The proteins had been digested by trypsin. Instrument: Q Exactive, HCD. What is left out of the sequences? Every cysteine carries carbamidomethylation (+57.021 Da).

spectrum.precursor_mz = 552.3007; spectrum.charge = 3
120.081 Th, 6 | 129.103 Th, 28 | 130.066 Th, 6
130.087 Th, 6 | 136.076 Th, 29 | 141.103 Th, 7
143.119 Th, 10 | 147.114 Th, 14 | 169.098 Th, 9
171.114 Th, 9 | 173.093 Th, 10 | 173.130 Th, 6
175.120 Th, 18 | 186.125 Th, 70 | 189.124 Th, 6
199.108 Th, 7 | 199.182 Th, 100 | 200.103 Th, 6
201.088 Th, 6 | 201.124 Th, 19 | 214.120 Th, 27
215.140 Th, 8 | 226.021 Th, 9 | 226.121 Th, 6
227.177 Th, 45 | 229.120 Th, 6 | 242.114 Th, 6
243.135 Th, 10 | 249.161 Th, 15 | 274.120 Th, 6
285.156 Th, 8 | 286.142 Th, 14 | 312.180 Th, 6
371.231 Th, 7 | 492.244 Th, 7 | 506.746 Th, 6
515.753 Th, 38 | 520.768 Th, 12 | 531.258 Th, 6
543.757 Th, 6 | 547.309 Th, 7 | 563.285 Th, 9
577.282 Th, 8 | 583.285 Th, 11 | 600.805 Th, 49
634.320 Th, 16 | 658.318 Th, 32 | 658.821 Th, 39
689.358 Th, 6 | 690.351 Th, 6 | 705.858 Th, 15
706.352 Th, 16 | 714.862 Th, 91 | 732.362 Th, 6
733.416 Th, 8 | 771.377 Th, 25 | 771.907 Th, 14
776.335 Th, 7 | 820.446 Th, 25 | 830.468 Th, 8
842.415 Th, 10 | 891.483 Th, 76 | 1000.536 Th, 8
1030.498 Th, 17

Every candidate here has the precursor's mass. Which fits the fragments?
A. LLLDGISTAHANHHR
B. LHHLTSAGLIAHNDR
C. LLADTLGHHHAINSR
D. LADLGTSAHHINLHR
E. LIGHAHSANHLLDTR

(A)

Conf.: very strong, 99%
Fragment matches:
| m/z | ion |
|---|---|
| 143.119 | int. GI-CO |
| 171.114 | int. GI |
| 173.093 | int. TA |
| 173.130 | int. IS-CO |
| 175.120 | y1 |
| 199.182 | a2 |
| 201.124 | int. IS |
| 227.177 | b2 |
| 229.120 | int. LD |
| 286.142 | int. LDG |
| 312.180 | y2 |
| 506.746 | y9-H2O(2+) |
| 515.753 | y9(2+) |
| 563.285 | y4 |
| 600.805 | y11(2+) |
| 634.320 | y5 |
| 658.318 | y12(2+) |
| 658.821 | y12(2+)+i |
| 705.858 | y13-H2O(2+) |
| 706.352 | y13-NH3(2+) |
| 714.862 | y13(2+) |
| 771.377 | y6 |
| 842.415 | y7 |
| 1030.498 | y9 |